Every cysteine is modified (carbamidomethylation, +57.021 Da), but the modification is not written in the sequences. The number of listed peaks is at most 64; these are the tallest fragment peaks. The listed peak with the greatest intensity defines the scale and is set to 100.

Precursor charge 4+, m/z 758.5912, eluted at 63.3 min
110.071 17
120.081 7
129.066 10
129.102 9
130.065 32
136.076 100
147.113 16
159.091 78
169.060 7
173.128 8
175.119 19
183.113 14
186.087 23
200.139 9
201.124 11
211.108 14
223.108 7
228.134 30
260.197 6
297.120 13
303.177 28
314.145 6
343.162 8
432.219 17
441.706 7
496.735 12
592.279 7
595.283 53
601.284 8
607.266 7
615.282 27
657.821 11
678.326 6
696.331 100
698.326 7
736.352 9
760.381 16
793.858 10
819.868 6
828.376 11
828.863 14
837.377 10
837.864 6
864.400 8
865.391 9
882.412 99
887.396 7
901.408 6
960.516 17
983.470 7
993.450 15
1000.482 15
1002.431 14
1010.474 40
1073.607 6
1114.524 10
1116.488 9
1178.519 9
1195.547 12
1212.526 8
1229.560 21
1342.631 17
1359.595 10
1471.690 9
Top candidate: LNWDDRTVNDLEDSYGQQWTYEQR (confidence 0.99)
Modifications: none | Mass error: -0.8 ppm | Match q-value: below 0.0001 | Neutral mass: 3030.336 Da
Assignments: Y immonium = 136.08 | W immonium = 159.09 | TV-CO internal = 173.13 | y1 = 175.12 | TV-H2O internal = 183.11 | GQ internal = 186.09 | a2 = 200.14 | TV internal = 201.12 | b2-NH3 = 211.11 | b2 = 228.13 | y2 = 303.18 | GQQ internal = 314.15 | NDL internal = 343.16 | y3 = 432.22 | y6++ = 441.71 | y7-H2O++ = 496.74 | y4 = 595.28 | b10++ = 615.28 | y5-H2O = 678.33 | y5 = 696.33 | b12++ = 736.35 | b13++ = 793.86 | b14-H2O++ = 828.38 | b14-NH3++ = 828.86 | b14++ = 837.38 | y6-H2O = 864.40 | y6-NH3 = 865.39 | y6 = 882.41 | b7 = 901.41 | b8-NH3 = 983.47 | y7-NH3 = 993.45 | b8 = 1000.48 | b17-H2O++ = 1002.43 | y7 = 1010.47 | b9 = 1114.52 | y18++ = 1116.49 | y9-NH3 = 1178.52 | y9 = 1195.55 | b10-NH3 = 1212.53 | b10 = 1229.56 | b11 = 1342.63 | b12 = 1471.69

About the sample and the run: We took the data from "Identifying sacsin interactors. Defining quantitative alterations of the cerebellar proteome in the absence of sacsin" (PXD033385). Species in the dataset: Homo sapiens and Mus musculus. Recorded for this sample: strain: C57BL/6; material: cerebellum; genotype: Sacs knockout; extract: whole tissue lysate (8 M urea); method: Orbitrap Exploris 480. Protein digestion was performed with trypsin. Which fragmentation method? HCD.